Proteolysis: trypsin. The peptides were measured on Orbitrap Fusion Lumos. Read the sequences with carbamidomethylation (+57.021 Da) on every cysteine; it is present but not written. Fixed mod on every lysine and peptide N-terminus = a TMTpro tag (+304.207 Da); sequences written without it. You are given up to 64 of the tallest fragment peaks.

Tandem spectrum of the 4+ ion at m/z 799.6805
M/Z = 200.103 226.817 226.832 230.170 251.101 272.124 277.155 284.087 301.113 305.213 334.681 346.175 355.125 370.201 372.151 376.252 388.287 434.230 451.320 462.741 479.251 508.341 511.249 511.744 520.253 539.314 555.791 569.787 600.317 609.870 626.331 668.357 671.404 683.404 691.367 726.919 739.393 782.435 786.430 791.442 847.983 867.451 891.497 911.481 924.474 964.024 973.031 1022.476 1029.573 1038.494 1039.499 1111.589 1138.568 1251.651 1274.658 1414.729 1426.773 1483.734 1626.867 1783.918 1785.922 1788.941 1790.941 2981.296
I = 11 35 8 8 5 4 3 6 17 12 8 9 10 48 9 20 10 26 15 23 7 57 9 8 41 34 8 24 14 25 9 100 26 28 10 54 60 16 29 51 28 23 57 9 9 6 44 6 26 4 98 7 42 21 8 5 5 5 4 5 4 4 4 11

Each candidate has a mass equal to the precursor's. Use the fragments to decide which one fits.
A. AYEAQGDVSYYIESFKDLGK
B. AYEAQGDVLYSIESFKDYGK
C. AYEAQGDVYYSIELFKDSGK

AYEAQGDVLYSIESFKDYGK, candidate B.

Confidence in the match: very high, 99%
Interpreted peaks:
| m/z | ion |
|---|---|
| 451.320 | y1 |
| 508.341 | y2 |
| 671.404 | y3 |
| 786.430 | y4 |
| 609.870 | y5 2+ |
| 683.404 | y6 2+ |
| 726.919 | y7 2+ |
| 791.442 | y8 2+ |
| 847.983 | y9 2+ |
| 891.497 | y10 2+ |
| 973.031 | y11 2+ |
| 1029.573 | y12 2+ |
| 376.252 | b1 |
| 539.314 | b2 |
| 668.357 | b3 |
| 739.393 | b4 |
| 867.451 | b5 |
| 924.474 | b6 |
| 1039.499 | b7 |
| 1138.568 | b8 |
| 1251.651 | b9 |
| 782.435 | y8-H2O 2+ |
| 964.024 | y11-H2O 2+ |
| 1022.476 | b7-NH3 |
| 1483.734 | b11-H2O |
| 200.103 | AQ internal |
| 251.101 | YS internal |
| 272.124 | GDV internal |
| 277.155 | LY internal |
| 301.113 | QGD internal |
| 372.151 | AQGD internal |
| 305.213 | tag ion |